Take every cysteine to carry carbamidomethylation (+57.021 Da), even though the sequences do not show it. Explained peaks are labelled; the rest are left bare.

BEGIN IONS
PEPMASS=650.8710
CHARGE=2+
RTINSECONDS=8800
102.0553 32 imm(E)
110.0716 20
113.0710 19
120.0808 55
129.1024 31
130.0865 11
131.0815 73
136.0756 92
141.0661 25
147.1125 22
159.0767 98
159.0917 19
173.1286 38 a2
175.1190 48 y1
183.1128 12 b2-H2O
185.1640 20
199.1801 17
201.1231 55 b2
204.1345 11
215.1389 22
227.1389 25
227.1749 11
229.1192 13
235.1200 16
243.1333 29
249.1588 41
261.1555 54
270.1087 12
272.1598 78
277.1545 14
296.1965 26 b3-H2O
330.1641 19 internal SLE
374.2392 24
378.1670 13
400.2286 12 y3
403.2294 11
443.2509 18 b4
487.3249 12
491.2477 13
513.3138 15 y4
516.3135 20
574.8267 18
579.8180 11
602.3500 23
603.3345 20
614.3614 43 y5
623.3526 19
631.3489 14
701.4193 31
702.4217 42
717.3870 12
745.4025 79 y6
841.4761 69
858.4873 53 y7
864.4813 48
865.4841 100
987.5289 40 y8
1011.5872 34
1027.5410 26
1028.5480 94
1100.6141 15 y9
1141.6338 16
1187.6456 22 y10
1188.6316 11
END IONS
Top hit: ISLEIMTLQPR
Probability correct: 0.99
Mods: none | Elemental formula: C57H101N15O17S | Calculated monoisotopic mass: 1299.7221 Da | Share of listed intensity explained: 26% | Bonds covered: 9 of 10 | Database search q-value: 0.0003 | From protein: Flotillin-2 (FLOT2, Q14254) | Residues: 45-55 | Species: Homo sapiens
Likely also present: SALYYVDLIGGK (2+, m/z 649.85): 147.1125 (y1), 159.0767 (b2), 204.1345 (y2), 261.1555 (y3), 272.1598 (b3), 374.2392 (y4), 487.3249 (y5), 602.3500 (y6), 701.4193 (y7), 864.4813 (y8), 1027.5410 (y9)

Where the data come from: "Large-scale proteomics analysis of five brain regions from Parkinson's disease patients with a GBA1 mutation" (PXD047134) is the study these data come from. Taxonomy: Homo sapiens. Recorded for this sample: material: brain tissue; clinical group: idiopathic Parkinson's disease. The proteins had been digested by trypsin. Spectra were acquired by HCD fragmentation; the instrument was Q Exactive HF.